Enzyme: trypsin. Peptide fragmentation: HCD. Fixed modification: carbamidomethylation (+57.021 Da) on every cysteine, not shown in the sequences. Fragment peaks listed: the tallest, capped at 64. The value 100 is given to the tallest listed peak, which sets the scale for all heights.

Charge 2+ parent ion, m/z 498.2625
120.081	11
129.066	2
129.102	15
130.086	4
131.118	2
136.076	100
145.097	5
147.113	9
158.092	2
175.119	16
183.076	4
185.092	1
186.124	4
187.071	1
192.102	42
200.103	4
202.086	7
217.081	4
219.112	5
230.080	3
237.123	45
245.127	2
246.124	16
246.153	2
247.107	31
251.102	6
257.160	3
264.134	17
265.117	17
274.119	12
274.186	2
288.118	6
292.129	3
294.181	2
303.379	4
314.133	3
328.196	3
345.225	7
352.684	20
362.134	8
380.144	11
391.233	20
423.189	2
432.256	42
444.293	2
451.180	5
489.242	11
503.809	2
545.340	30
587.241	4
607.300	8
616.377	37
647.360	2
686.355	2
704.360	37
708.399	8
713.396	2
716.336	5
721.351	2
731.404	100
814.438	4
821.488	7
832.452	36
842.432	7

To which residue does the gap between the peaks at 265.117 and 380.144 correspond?
Observed difference: 115.027. Matching residue: aspartate (D). Residue mass: 115.027.

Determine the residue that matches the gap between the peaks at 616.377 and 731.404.
The gap amounts to 115.027; the matching residue is aspartate (D) at residue mass 115.027.

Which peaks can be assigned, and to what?
immonium Y at 136.076, y1-NH3 at 158.092, y1 at 175.119, internal-DA at 187.071, internal-TD at 217.081, a2 at 237.123, b2-H2O at 247.107, y2-NH3 at 257.160, b2 at 265.117, y2 at 274.186, internal-TDA at 288.118, y3-NH3 at 328.196, y3 at 345.225, b3-H2O at 362.134, b3 at 380.144, a4 at 423.189, y4 at 432.256, b4 at 451.180, y5 at 545.340, y6 at 616.377, y7-H2O at 713.396, y7 at 731.404, y8-H2O at 814.438, y8 at 832.452

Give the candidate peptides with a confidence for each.
YTDAISAVR
Probability correct: 99%

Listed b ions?
b2, b3 and b4.

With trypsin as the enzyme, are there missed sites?
No.